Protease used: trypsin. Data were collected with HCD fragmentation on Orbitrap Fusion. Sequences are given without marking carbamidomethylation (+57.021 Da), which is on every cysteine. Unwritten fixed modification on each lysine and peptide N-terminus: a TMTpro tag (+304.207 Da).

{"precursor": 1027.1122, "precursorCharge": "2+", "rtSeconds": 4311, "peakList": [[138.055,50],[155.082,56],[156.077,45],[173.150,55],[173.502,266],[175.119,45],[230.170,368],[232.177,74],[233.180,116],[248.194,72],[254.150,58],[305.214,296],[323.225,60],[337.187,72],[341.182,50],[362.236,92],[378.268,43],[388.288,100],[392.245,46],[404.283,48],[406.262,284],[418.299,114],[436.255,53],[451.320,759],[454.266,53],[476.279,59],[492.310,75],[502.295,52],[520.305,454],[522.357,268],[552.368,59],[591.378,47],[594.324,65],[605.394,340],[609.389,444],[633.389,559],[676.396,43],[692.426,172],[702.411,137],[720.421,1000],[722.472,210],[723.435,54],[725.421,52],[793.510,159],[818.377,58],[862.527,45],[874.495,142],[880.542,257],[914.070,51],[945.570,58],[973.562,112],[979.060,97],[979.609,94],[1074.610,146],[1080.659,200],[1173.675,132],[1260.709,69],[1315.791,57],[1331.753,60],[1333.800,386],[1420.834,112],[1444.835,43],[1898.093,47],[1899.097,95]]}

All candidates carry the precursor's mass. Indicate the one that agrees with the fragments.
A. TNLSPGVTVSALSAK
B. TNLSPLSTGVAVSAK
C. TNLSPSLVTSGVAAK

Best fit: A

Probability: 0.99
Matched peaks: 451.320 y(1), 522.357 y(2), 609.389 y(3), 722.472 y(4), 793.510 y(5), 880.542 y(6), 979.609 y(7), 1080.659 y(8), 1333.800 y(11), 1420.834 y(12), 406.262 b(1), 520.305 b(2), 633.389 b(3), 720.421 b(4), 874.495 b(6), 973.562 b(7), 1074.610 b(8), 1173.675 b(9), 1260.709 b(10), 1331.753 b(11), 1444.835 b(12), 591.378 y(3)-H2O, 862.527 y(6)-H2O, 1315.791 y(11)-H2O, 502.295 b(2)-H2O, 702.411 b(4)-H2O, 378.268 a(1), 492.310 a(2), 605.394 a(3), 692.426 a(4), 945.570 a(7), 155.082 internal-PG, 254.150 internal-PGV, 341.182 internal-SPGV, 454.266 internal-PGVTV, 305.214 whole tag